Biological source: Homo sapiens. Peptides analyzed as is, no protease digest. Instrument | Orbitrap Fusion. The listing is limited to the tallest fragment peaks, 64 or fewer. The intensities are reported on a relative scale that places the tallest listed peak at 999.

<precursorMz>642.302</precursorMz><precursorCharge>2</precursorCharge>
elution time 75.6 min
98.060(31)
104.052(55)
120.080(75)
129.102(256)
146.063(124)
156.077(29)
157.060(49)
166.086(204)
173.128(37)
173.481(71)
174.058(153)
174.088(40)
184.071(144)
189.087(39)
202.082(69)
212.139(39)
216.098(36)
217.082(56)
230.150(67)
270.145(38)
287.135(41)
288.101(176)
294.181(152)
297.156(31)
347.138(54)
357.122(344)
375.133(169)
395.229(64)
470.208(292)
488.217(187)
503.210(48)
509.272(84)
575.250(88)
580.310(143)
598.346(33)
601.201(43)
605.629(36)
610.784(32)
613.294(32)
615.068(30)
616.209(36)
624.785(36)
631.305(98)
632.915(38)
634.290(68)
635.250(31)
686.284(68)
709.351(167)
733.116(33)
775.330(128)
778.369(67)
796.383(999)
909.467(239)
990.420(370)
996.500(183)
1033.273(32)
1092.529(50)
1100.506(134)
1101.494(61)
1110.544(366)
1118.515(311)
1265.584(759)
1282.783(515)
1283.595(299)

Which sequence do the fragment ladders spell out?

Precursor at m/z 642.302 and 2+, hence neutral mass 1282.589 Da.

y-ion ladder, read starting at the C-terminus, from H2O plus a proton (19.018):
y1 166.086: +147.068 = F
y2 294.181: +128.095 = K
y3 395.229: +101.048 = T
y4 509.272: +114.043 = N
y5 580.310: +71.038 = A
y6 709.351: +129.041 = E
y7 796.383: +87.032 = S
y8 909.467: +113.084 = L/I
y9 996.500: +87.033 = S
y10 1110.544: +114.044 = N
The whole peptide (MH+) lies 173.05 above the last y ion, matching M with the terminal +42.01

b ions in order from the N-terminus, measured from a proton (1.007):
b1 174.058: +173.051 = M with the terminal +42.01
b2 288.101: +114.043 = N
b3 375.133: +87.032 = S
b4 488.217: +113.084 = L/I
b5 575.250: +87.033 = S
b7 775.330: +200.080 = possibly A + E, or C + P (order not shown)
b9 990.420: +215.090 = possibly N + T, or Q + S (order not shown)
b10 1118.515: +128.095 = K
Whole peptide (MH+, less water) minus the last b ion: 147.07 = F

The match is (+42.01)-MNSLSEANTKF (calculated mass 1282.586 Da). The steps do not tell L from I, so the letters chosen there are not shown by the ladders.

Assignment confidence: high, 99%
Fragment ions: 796.38 [y7], 990.42 [b9], 1110.54 [y10], 357.12 [b3-18], 1118.52 [b10], 1283.60 [precursor], 470.21 [b4-18], 909.47 [y8], 166.09 [y1], 488.22 [b4], 996.50 [y9], 288.10 [b2], 375.13 [b3], 709.35 [y6], 174.06 [b1], 294.18 [y2], 184.07 [NS-18 internal], 580.31 [y5], 1100.51 [b10-18], 775.33 [b7], 146.06 [a1], 575.25 [b5], 509.27 [y4], 120.08 [imm(F)], 202.08 [NS internal], 686.28 [b6-18], 230.15 [TK internal], 778.37 [y7-18], 395.23 [y3], 1101.49 [b10-17], 217.08 [SE internal], 104.05 [imm(M)], 347.14 [a3], 1092.53 [y10-18], 287.14 [ANT internal], 174.09 [NS-28 internal], 212.14 [TK-18 internal], 189.09 [SE-28 internal], 216.10 [NT internal]